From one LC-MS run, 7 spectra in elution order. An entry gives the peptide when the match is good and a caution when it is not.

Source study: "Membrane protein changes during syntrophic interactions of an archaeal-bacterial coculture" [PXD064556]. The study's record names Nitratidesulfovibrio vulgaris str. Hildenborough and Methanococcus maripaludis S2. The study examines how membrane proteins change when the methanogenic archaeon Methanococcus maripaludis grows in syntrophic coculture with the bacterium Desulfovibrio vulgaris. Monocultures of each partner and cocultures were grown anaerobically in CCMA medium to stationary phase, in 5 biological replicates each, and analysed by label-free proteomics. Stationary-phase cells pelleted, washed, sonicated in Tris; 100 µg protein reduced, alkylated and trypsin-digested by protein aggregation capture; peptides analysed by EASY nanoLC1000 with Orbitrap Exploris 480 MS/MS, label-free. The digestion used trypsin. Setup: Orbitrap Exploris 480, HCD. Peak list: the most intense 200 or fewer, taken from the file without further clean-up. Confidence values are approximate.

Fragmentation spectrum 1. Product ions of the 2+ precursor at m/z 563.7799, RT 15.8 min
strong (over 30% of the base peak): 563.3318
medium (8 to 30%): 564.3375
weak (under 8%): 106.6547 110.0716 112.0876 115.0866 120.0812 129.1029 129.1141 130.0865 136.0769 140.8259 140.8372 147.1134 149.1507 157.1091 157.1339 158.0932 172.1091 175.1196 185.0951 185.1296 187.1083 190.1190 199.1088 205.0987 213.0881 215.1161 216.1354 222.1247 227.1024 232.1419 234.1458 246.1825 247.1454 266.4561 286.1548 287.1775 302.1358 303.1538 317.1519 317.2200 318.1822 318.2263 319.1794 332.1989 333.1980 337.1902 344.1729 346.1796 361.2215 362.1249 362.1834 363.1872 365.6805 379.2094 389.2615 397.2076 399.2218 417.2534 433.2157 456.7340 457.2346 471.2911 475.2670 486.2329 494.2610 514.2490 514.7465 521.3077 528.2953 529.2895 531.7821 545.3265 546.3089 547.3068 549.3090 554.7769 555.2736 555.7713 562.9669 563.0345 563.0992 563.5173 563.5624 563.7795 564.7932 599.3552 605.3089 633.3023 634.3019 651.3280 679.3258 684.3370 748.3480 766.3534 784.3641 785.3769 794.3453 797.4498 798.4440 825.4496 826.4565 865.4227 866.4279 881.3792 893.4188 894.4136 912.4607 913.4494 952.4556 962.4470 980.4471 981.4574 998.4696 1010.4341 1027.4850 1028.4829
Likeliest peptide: VDDRFPYSK
ID confidence: 90%
Source protein: Polyferredoxin, associated with F420-non-reducing hydrogenase (vhuB, Q6LWL7); Position in protein: 68-76; Order taken from the database: none
Annotated peaks:
parent 2+	563.7795
y7 2+	456.7340
a3	302.1358
y2	234.1458
b7	893.4188
y1-H2O	129.1029
immonium F	120.0812
y1	147.1134
b5	633.3023
a7	865.4227
y1-NH3	130.0865
y7 2+ iso1	457.2346
y8	1027.4850
b8	980.4471
y6 2+	399.2218
b4	486.2329
y2-H2O	216.1354
y7	912.4607
y8 2+	514.2490
immonium R-NH3	112.0876
parent-H2O 2+	554.7769
y4	494.2610
a8	952.4556
a7 iso1	866.4279
b8-H2O	962.4470
b5 iso1	634.3019
a2	187.1083
b6 2+	365.6805
y8 iso1	1028.4829
b8 iso1	981.4574
y3	397.2076
a5	605.3089
immonium R	129.1141
parent-H2O 2+ iso1	555.2736
immonium Y	136.0769
parent-H2O 2+ iso2	555.7713
y8 2+ iso1	514.7465
b5 2+	317.1519

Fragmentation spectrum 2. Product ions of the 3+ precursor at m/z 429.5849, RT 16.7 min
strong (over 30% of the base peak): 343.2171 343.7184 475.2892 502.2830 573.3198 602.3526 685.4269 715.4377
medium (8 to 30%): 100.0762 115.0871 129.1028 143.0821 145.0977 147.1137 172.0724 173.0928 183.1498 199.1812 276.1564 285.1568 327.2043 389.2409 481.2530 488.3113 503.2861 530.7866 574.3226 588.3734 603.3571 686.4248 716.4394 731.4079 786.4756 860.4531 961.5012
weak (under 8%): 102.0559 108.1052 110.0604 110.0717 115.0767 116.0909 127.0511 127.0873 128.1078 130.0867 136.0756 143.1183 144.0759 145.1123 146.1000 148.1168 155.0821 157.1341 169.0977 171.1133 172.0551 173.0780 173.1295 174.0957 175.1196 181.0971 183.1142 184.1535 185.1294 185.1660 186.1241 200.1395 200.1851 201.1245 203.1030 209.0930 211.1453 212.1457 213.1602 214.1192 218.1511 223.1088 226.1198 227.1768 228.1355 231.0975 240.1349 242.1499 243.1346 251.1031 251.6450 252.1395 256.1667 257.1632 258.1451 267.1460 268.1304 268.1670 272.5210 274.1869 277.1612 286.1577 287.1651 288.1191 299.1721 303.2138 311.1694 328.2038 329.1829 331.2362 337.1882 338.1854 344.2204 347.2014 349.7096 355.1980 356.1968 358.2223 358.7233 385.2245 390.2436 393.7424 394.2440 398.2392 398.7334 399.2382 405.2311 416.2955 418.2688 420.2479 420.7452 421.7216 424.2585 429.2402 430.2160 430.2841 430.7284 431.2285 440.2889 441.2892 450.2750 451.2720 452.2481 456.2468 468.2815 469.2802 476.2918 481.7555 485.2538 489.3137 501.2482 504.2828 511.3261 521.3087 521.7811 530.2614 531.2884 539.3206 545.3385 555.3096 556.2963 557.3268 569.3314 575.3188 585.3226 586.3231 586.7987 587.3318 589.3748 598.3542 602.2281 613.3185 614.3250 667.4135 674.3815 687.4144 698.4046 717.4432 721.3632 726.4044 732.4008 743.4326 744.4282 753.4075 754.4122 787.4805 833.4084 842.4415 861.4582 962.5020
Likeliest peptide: LLVTEGEEIRK
ID confidence: 90%
Source protein: DNA-directed RNA polymerase subunit beta' (rpoC, Q727C6); Position in protein: 998-1008; Order taken from the database: none
Annotated peaks:
y1	147.1137
y8 2+	481.2530
a2	199.1812
y9 2+	530.7866
y6	731.4079
y1-H2O	129.1028
y8	961.5012
y7	860.4531
b2	227.1768
y9 2+ iso1	531.2884
y8 2+ iso1	481.7555
y1-NH3	130.0867
y7 iso1	861.4582
y10 2+	587.3318
y8 iso1	962.5020
y3-NH3 2+	200.1395
y7-H2O 2+	421.7216
y9-H2O 2+	521.7811
y4	545.3385
immonium E	102.0559
y3	416.2955
y5	674.3815
y5-NH3 2+	329.1829
a2 iso1	200.1851
y7-H2O	842.4415
y1 iso1	148.1168
y2	303.2138
Probable second peptide in the scan: NGIAPMVR [z=2] - b2 172.0724, y1 175.1196, y2 274.1869, b3 285.1568, b4 356.1968, y3 405.2311, y4 502.2830, y5 573.3198

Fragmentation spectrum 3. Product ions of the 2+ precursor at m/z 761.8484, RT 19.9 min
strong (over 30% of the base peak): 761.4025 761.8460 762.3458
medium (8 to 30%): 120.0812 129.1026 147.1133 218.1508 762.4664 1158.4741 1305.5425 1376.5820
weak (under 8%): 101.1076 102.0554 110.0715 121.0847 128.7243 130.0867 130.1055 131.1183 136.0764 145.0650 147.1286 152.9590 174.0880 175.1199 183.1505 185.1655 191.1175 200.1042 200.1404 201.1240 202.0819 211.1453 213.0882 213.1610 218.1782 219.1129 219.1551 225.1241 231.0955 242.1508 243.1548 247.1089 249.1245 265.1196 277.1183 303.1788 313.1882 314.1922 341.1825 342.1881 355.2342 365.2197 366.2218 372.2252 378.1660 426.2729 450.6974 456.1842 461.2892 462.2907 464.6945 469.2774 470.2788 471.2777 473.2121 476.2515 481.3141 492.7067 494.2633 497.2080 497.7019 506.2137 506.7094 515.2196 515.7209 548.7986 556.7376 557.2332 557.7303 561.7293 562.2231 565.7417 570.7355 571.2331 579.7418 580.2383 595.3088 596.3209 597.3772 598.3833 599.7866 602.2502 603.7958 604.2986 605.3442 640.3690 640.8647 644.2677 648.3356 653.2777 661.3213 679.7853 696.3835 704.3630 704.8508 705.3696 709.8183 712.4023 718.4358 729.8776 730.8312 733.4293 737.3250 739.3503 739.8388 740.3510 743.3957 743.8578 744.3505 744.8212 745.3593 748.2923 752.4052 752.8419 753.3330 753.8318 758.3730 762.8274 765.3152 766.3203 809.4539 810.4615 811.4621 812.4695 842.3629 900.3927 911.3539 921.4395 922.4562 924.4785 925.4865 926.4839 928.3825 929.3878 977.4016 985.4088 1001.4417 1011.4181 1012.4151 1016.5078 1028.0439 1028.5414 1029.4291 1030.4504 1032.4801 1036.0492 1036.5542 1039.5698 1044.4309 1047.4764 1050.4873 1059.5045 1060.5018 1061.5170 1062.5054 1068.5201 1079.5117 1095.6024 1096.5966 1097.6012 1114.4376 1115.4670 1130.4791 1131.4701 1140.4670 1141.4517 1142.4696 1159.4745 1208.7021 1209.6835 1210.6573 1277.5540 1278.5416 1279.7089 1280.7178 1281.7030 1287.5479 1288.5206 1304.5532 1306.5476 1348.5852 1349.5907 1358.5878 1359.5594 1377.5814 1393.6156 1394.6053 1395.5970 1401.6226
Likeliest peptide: NSDREYYTEFAK
ID confidence: 99%
Source protein: Hydroxylamine reductase (hcp, Q6LZA9); Position in protein: 404-415; Order taken from the database: N1-S2
Annotated peaks:
parent 2+	761.8460
parent 2+ iso1	762.3458
b9	1158.4741
immonium F	120.0812
y1	147.1133
y2	218.1508
b10	1305.5425
y1-H2O	129.1026
b11	1376.5820
parent-NH3 2+	753.3330
y3	365.2197
b9 iso1	1159.4745
b7	928.3825
y1-NH3	130.0867
b8	1029.4291
a11	1348.5852
y9 2+	603.7958
b11 iso1	1377.5814
parent-H2O 2+	752.8419
b8-H2O 2+	506.2137
a10	1277.5540
b9-H2O 2+	570.7355
a9	1130.4791
b6	765.3152
b10 iso1	1306.5476
b9 2+	579.7418
b8-H2O	1011.4181
parent-NH3 2+ iso1	753.8318
y4	494.2633
immonium Y	136.0764
y5	595.3088
immonium E	102.0554
y2-H2O	200.1404
b8 2+	515.2196
y6	758.3730
a11 iso1	1349.5907
y9 2+ iso1	604.2986
b9-NH3	1141.4517
b9-H2O 2+ iso1	571.2331
b7 iso1	929.3878
b5	602.2502
a7	900.3927
a8	1001.4417
y8	1050.4873
b8-H2O iso1	1012.4151
y7	921.4395
b2	202.0819
b9-H2O	1140.4670
b10 2+	653.2777
y4-H2O	476.2515
b4	473.2121
a6	737.3250
b8 2+ iso1	515.7209
b9 2+ iso1	580.2383
b7 2+	464.6945
y3 iso1	366.2218
b11-NH3	1359.5594
b6 iso1	766.3203
FA internal	219.1129
y8-H2O	1032.4801
b7-NH3	911.3539
TEF internal	378.1660
a2	174.0880
immonium F iso1	121.0847
EF-CO internal	249.1245
b6-NH3	748.2923
b4-NH3	456.1842
EF internal	277.1183
b11-H2O 2+	679.7853
FA-CO internal	191.1175
y2-NH3	201.1240
immonium K	101.1076
b10-NH3	1288.5206
YT-H2O internal	247.1089
y2 iso1	219.1551
b10-H2O 2+	644.2677
y1-H2O iso1	130.1055
YT internal	265.1196
Probable second peptide in the scan: LQALGLDPDKPPQK [z=2] - b2 242.1508, b3 313.1882, y3 372.2252, b4 426.2729, y4 469.2774, y5 597.3772, y6 712.4023, y7 809.4539, y8 924.4785

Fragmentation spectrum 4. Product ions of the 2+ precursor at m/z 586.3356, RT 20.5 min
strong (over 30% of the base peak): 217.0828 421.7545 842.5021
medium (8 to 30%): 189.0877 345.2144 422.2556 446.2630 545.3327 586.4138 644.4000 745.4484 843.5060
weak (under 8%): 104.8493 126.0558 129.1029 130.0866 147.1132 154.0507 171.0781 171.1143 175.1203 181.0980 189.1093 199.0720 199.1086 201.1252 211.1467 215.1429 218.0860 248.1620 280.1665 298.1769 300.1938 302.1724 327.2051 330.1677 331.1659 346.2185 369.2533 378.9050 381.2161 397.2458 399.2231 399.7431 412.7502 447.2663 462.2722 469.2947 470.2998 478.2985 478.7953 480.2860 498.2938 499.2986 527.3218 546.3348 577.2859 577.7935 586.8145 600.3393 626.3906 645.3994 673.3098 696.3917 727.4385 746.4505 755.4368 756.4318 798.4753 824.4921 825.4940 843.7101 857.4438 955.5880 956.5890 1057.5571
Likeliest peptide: SEIPTVVTPTK
ID confidence: 99%
Source protein: Tetrahydromethanopterin S-methyltransferase subunit G (mtrG, Q6LWY8); Position in protein: 2-12; Order taken from the database: S1-E2
Annotated peaks:
y8	842.5021
b2	217.0828
y8 2+	421.7545
y8 iso1	843.5060
a2	189.0877
y3	345.2144
y7	745.4484
y8 2+ iso1	422.2556
y4	446.2630
y6	644.4000
y5	545.3327
PT internal	199.1086
PTVVT internal	498.2938
b3	330.1677
y9	955.5880
y8-H2O	824.4921
PTVV internal	397.2458
PT-CO internal	171.1143
PTV internal	298.1769
y7 iso1	746.4505
y9 2+	478.2985
PTV-H2O internal	280.1665
b2 iso1	218.0860
y1	147.1132
y6 iso1	645.3994
y1-H2O	129.1029
y8-H2O 2+	412.7502
y9 iso1	956.5890
VTPT internal	399.2231
y7-H2O	727.4385
y2	248.1620
a3	302.1724
PT-H2O internal	181.0980
y5-H2O	527.3218
PTVVT internal iso1	499.2986
y4 iso1	447.2663
IP internal	211.1467
y3-H2O	327.2051
y8-H2O iso1	825.4940
y3 iso1	346.2185
TV internal	201.1252
y6-H2O	626.3906
y5 iso1	546.3348
b2-H2O	199.0720
y9-H2O 2+	469.2947
TVV internal	300.1938
y1-NH3	130.0866

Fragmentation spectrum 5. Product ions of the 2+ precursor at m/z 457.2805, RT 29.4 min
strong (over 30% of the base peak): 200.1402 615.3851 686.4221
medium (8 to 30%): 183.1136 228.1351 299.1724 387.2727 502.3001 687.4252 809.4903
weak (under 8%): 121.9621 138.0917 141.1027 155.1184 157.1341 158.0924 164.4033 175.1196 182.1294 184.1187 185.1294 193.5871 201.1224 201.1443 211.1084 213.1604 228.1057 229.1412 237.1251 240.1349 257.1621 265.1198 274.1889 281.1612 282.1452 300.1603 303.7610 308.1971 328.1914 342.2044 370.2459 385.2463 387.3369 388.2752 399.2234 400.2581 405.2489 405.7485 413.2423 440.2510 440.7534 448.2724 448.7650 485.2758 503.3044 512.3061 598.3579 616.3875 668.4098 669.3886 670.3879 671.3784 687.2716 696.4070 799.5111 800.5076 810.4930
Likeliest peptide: NLALDLVR
ID confidence: 99%
Source protein: Fructose-1,6-bisphosphatase (glpX, Q72BU5); Position in protein: 7-14; Order taken from the database: none
Annotated peaks:
y6	686.4221
a2	200.1402
y5	615.3851
b2	228.1351
y6 iso1	687.4252
y4	502.3001
y3	387.2727
b3	299.1724
y5 iso1	616.3875
y1	175.1196
b3-NH3	282.1452
y7	799.5111
b2-NH3	211.1084
a2 iso1	201.1443
y4 iso1	503.3044
y5 2+	308.1971
LA-CO internal	157.1341
y2	274.1889
y2-NH3	257.1621
parent-NH3 2+	448.7650
LA internal	185.1294
y3 iso1	388.2752
LALD internal	413.2423
y4-NH3	485.2758
parent-H2O 2+	448.2724
y3-NH3	370.2459
b3-H2O	281.1612
y6-H2O	668.4098
LV internal	213.1604
y7 2+	400.2581
LDL internal	342.2044
y7 iso1	800.5076
b2 iso1	229.1412
y5-NH3	598.3579
y1-NH3	158.0924

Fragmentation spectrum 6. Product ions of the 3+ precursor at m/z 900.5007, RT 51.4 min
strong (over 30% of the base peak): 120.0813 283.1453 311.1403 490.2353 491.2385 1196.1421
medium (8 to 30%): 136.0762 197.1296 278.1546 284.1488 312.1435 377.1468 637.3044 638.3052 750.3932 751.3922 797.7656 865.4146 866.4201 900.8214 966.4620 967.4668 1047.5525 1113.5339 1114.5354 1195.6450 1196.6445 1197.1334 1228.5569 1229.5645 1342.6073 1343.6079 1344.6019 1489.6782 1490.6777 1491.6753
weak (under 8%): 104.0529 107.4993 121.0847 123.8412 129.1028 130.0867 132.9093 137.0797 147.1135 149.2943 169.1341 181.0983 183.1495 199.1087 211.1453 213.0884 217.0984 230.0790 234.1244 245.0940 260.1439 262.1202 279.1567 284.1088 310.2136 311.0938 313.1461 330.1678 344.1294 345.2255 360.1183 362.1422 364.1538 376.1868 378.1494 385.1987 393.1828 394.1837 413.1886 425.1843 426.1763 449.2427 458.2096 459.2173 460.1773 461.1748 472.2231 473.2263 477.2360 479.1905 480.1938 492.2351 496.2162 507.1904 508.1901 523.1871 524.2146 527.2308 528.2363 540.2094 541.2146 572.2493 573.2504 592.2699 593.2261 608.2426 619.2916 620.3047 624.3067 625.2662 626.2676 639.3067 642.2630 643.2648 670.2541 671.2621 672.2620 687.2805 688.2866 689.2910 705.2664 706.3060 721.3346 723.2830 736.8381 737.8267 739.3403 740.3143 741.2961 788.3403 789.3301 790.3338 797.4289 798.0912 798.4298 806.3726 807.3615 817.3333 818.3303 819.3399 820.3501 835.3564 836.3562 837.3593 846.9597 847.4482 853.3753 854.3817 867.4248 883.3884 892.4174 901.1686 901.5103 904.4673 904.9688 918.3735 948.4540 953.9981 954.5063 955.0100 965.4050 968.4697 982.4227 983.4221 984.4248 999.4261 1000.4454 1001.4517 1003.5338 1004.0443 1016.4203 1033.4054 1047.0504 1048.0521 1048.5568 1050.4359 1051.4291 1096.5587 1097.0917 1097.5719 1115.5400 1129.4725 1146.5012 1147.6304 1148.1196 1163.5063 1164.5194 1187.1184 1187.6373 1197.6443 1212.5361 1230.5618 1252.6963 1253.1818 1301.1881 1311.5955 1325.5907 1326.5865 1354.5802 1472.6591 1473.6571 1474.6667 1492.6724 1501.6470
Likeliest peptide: VPIPTVSVVDFTAILERDATTEGLR
ID confidence: 60%
Annotated peaks:
immonium F	120.0813
b2	197.1296
y22 2+	1195.6450
y19 2+ iso1	1047.5525
y19 2+ iso2	1048.0521
immonium F iso1	121.0847
y19 2+	1047.0504
b19-NH3 2+	1004.0443
a2	169.1341
b3	310.2136
y17 2+	953.9981
y19 2+ iso3	1048.5568
y6-NH3 2+	330.1678
y15 2+	846.9597
y3	345.2255
y22 3+	797.4289
y22-NH3 2+	1187.1184
y18 2+	1003.5338
y16 2+	904.4673
Probable second peptide in the scan: FYFNDFTDLFPDMK [z=2] - y1 147.1135, y2 278.1546, b2 311.1403, y3 393.1828, b3 458.2096, y4 490.2353, b4 572.2493, y5 637.3044, b5 687.2805, y6 750.3932, y7 865.4146, y8 966.4620, y9 1113.5339, b9 1163.5063, y10 1228.5569, y11 1342.6073, y12 1489.6782

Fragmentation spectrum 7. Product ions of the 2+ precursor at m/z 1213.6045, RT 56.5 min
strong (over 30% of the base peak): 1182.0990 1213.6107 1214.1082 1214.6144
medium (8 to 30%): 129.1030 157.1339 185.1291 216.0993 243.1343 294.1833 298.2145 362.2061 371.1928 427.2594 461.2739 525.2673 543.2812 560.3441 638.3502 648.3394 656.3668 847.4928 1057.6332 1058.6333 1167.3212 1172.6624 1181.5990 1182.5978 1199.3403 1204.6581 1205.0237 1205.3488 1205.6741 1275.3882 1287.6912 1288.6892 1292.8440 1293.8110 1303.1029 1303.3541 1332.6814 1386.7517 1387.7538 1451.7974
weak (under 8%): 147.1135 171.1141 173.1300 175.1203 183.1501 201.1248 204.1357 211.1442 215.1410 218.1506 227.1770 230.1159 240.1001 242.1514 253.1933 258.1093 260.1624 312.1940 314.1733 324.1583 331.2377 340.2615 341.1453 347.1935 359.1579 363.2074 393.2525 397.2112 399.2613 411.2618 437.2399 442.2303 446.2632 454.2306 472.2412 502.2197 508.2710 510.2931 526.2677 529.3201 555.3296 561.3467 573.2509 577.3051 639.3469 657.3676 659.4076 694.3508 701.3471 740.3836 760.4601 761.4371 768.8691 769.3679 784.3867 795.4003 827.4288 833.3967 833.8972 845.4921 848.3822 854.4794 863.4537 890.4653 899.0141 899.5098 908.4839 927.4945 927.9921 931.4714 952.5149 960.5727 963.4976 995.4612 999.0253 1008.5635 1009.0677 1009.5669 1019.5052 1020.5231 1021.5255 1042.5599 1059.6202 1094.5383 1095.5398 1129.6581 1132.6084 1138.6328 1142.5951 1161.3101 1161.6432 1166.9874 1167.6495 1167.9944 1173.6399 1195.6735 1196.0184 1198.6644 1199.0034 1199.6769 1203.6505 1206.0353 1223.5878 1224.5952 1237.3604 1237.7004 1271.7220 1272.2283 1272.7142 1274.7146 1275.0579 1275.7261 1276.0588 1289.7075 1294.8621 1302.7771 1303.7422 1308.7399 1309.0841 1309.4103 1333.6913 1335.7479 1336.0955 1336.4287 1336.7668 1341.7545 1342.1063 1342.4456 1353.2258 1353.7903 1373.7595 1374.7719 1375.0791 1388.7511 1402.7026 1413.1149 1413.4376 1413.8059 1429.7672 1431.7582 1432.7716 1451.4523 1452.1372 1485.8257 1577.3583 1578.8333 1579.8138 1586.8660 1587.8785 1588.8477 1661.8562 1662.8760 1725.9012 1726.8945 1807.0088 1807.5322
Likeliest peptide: VSEDAAKM[+15.9949]FVEALEEIAMDIAK
ID confidence: 90%
Source protein: Archaeal histone A (HMmA, Q6M085); Position in protein: 21-42; Order taken from the database: V1-A5
Annotated peaks:
parent 2+ iso1	1214.1082
parent 2+	1213.6107
parent 2+ iso2	1214.6144
parent-CH4SO 2+ iso1	1182.0990
parent-CH4SO 2+	1181.5990
parent-CH4SO 2+ iso2	1182.5978
y6	648.3394
y1-H2O	129.1030
y12	1332.6814
y8	890.4653
b6	573.2509
y12 iso1	1333.6913
y10	1132.6084
y4	446.2632
y11	1203.6505
y3	331.2377
y14	1578.8333
y7	761.4371
y2	218.1506
y5	577.3051
y9	1019.5052
y16 2+ iso1	927.9921
b10	1094.5383
b7	701.3471
y2-NH3	201.1248
y15-CH4SO	1661.8562
b15 2+ iso1	833.8972
y13	1431.7582
y13 iso1	1432.7716
b15 2+	833.3967
b5	502.2197
b11	1223.5878
y1	147.1135
b14 2+ iso1	769.3679
y16 2+	927.4945
b8-CH4SO	784.3867
b8	848.3822
b14 2+	768.8691
b9	995.4612
b10 iso1	1095.5398
b11 iso1	1224.5952